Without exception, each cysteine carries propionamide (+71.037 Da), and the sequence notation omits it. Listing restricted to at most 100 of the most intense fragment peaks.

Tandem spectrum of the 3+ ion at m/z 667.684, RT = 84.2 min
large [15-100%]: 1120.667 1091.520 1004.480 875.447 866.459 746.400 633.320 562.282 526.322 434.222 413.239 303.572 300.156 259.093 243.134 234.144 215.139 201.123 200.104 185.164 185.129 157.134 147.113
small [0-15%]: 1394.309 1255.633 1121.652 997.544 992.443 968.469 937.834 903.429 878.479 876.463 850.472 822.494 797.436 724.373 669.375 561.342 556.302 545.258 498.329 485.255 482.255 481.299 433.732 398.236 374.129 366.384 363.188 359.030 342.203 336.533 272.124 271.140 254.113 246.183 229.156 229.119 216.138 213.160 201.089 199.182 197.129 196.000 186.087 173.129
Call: LADLLE[Methyl]QSLEELAQAESK (0.90)
Mods: methylation on E6 | Formula: C86H145N21O33 | Theoretical neutral mass: 2000.0314 Da | Share of listed intensity explained: 68% | Taxon: Bos taurus | Order taken from the database: L1-A2, S8-L9
Peak labels: {"y6": 633.32, "y9": 1004.48, "b3": 300.16, "y5": 562.28, "y7": 746.40, "y4": 434.22, "y2": 234.14, "internal-LE-CO": 215.14, "y8": 875.45, "b2": 185.13, "y1": 147.11, "internal-AQ": 200.10, "internal-SL": 201.12, "b5": 526.32, "b4": 413.24, "internal-LE": 243.13, "b8-H2O": 866.46, "internal-EE": 259.09, "a2": 157.13, "b6": 669.38, "internal-SL-CO": 173.13, "internal-DL": 229.12, "y3": 363.19, "b7": 797.44, "b11": 1255.63, "y5-NH3": 545.26, "internal-DLL": 342.20, "b9": 997.54, "internal-AQA": 271.14, "a5": 498.33, "internal-E[Methyl]Q": 272.12, "internal-E[Methyl]Q-H2O": 254.11, "y2-H2O": 216.14}

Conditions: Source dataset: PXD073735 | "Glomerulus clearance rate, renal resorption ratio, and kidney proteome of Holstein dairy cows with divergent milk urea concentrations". Sample source (organism): Bos taurus. Conditions of this sample: strain: German Holstein; material: kidney cortex and medulla; medium: total mixed ration, 15% crude protein. The proteins underwent trypsin digestion. The peptides were measured on Q Exactive HF.